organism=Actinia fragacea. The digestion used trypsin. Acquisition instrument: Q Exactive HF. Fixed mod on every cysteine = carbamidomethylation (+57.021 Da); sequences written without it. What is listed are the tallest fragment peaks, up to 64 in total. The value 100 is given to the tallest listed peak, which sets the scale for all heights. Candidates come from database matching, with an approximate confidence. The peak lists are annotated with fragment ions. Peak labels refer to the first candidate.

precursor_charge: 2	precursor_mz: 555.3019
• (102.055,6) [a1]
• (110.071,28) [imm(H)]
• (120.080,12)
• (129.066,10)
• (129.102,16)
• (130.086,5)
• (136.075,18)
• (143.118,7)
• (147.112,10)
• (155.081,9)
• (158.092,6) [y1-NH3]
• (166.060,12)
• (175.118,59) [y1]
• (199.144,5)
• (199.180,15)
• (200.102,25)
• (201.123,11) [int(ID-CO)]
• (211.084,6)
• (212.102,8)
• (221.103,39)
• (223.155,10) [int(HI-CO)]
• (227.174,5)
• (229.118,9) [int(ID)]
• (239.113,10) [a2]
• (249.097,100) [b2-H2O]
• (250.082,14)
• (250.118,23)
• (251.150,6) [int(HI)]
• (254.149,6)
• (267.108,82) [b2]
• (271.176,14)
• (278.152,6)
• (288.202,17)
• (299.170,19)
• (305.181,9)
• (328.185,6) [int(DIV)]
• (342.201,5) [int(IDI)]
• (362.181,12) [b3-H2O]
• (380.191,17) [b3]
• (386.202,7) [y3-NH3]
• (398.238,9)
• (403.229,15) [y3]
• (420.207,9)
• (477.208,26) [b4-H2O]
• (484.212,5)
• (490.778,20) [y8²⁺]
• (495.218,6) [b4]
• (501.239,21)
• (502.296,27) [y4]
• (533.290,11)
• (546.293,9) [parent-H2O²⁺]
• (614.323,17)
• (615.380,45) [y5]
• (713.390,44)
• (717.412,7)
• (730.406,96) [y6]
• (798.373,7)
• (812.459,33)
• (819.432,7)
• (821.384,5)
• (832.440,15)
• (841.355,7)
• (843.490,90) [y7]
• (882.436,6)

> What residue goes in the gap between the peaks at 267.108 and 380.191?
The difference is 113.083, which corresponds to leucine or isoleucine (L/I), residue mass 113.084.

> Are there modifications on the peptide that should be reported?
No reportable modification.

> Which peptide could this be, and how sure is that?
1. EHIDIVLDR (0.98)

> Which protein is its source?
Tubulin alpha chain (LOC116294078, A0A6P8HXS3, Actinia tenebrosa), residues 113 to 121.